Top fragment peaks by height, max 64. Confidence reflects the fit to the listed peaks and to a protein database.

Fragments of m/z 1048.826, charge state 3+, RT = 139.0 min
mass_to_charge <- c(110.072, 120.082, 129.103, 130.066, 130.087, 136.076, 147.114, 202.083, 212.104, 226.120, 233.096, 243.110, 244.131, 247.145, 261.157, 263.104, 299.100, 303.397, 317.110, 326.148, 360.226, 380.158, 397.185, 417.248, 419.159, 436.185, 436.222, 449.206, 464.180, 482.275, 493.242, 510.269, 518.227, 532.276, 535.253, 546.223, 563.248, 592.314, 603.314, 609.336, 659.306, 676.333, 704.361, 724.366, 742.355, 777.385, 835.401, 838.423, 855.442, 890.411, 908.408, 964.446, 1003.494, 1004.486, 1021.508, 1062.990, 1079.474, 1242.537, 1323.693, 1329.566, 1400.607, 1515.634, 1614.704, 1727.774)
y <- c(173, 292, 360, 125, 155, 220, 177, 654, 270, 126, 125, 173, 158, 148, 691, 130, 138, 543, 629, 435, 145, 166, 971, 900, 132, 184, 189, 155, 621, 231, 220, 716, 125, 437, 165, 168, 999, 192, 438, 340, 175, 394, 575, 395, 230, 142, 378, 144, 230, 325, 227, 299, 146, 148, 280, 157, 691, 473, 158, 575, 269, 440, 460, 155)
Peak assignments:
immonium F: 120.082
y1-H2O: 129.103
y1-NH3: 130.087
immonium Y: 136.076
y1: 147.114
b2: 202.083
internal-PN: 212.104
internal-TM: 233.096
y2-NH3: 244.131
internal-FV: 247.145
y2: 261.157
internal-DF: 263.104
b3-H2O: 299.100
b3: 317.110
internal-PNN: 326.148
y3: 360.226
internal-PNNA: 397.185
y4: 417.248
internal-MTAD: 419.159
a4: 436.185
internal-SDFV: 449.206
b4: 464.180
internal-PNNAI: 510.269
y5: 532.276
a5: 535.253
b5-NH3: 546.223
b5: 563.248
y6: 603.314
internal-PNNAIV: 609.336
b6-NH3: 659.306
b6: 676.333
y7: 704.361
b7: 777.385
y8: 835.401
b8-H2O: 890.411
y9: 964.446
b9-H2O: 1003.494
b9-NH3: 1004.486
b9: 1021.508
y10: 1079.474
y11: 1242.537
y12: 1329.566
y13: 1400.607
y14: 1515.634
y15: 1614.704
y16: 1727.774
Candidate sequences:
- NSDFVITMLPNNAIVDASYDEMTADGVNK [high]
Modified residues: none
Backbone bonds with an ion: 23 of 28
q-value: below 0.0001
Protein: 3-hydroxyisobutyrate dehydrogenase, mitochondrial (Hibadh, Q9V8M5)
Species: Drosophila melanogaster
Precursor neutral mass: 3143.456 Da
Order not shown by the fragments: N1-S2, M8-L9, P10-A13

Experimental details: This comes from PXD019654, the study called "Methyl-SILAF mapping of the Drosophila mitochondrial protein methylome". This sample is of Drosophila melanogaster origin. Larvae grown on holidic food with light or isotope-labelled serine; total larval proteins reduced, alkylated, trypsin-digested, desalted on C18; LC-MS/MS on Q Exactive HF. Digestion of the proteins employed trypsin. Fragmented using HCD.